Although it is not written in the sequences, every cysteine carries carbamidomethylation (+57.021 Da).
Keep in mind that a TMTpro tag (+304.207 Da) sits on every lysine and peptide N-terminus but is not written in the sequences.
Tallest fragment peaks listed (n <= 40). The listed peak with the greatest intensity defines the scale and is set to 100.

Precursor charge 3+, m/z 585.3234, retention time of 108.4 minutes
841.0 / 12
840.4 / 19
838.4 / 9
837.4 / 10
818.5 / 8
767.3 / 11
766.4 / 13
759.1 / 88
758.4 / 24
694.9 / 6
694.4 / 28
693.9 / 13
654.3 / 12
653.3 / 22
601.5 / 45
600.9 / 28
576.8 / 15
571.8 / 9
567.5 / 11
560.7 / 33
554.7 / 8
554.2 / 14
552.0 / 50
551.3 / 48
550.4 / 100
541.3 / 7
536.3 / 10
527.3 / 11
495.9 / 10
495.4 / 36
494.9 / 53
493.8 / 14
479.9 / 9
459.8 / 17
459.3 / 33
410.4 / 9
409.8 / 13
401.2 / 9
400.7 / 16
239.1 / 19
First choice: IVETAVALVDAEYG
Chance of being right: 90%
Mods: only the fixed ones
Formula: C73[13C]7H129N15[15N]2O26
Theoretical neutral mass: 1752.9470 Da
Matched intensity: 29%
Observed mass: 1752.948 Da
Termini: one end was not made by the enzyme
Residues the ladder does not order: I1-A5, D10-A11
Assignments: 239.1 y2 | 494.9 b7++ | 536.3 y5-H2O | 554.2 y5 | 600.9 b9++ | 653.3 y6 | 654.3 y6 13C | 694.4 b11++ | 758.4 b12++ | 766.4 y7 | 818.5 b5 | 837.4 y8 | 840.4 b13++

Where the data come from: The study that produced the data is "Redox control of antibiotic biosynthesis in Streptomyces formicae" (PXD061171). The sample was sourced from Streptomyces formicae. Peptides were generated by digestion with trypsin. MS/MS on Orbitrap Eclipse, fragmentation by CID. Fragments were measured at unit resolution, so match them within 0.5 m/z.